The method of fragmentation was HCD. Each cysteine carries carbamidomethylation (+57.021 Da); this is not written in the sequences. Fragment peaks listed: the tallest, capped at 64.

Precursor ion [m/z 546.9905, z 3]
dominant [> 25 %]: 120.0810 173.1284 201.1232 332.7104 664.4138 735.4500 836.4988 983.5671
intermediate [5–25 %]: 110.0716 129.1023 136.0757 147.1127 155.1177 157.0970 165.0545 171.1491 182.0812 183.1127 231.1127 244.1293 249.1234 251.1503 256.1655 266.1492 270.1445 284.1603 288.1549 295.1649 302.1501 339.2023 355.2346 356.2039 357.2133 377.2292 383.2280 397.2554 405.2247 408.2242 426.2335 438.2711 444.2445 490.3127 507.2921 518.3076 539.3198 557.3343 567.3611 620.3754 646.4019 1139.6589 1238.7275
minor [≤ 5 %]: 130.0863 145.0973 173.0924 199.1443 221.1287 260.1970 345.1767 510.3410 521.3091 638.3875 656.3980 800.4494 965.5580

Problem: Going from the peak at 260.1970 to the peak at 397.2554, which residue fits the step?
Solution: The distance between the peaks is 137.0584, which fits the residue mass of histidine (H), 137.0589.

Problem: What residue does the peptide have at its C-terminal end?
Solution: Lysine, symbol K.

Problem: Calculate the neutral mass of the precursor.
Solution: The calculation (m/z − 1.00728) × 3 returns 1637.950 Da.

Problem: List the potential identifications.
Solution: LSTVVGVFTAPGLHLK (confidence 0.99)

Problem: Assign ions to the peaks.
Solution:
ion	m/z
immonium H	110.0716
immonium F	120.0810
y1-H2O	129.1023
y1-NH3	130.0863
internal TA-CO	145.0973
y1	147.1127
internal VG	157.0970
internal VV-CO	171.1491
internal TA	173.0924
a2	173.1284
b2-H2O	183.1127
internal VV	199.1443
b2	201.1232
internal FT-CO	221.1287
internal FT-H2O	231.1127
internal FT	249.1234
internal LH	251.1503
internal VVG	256.1655
y2	260.1970
internal TAP	270.1445
b3-H2O	284.1603
internal STV	288.1549
y6++	332.7104
internal APGL	339.2023
internal VVGV	355.2346
internal TVVG	357.2133
b4-H2O	383.2280
y3	397.2554
internal PGLH	405.2247
y4	510.3410
internal PGLHL	518.3076
b6-H2O	539.3198
b6	557.3343
y5	567.3611
b7-H2O	638.3875
b7	656.3980
y6	664.4138
y7	735.4500
y8	836.4988
y9-H2O	965.5580
y9	983.5671
y11	1139.6589
y12	1238.7275

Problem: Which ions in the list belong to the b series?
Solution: b2, b6 and b7.

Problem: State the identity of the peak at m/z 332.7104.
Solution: m/z 332.7104 is assigned as y6++, that is, the last 6 residues (PGLHLK), charge 2+.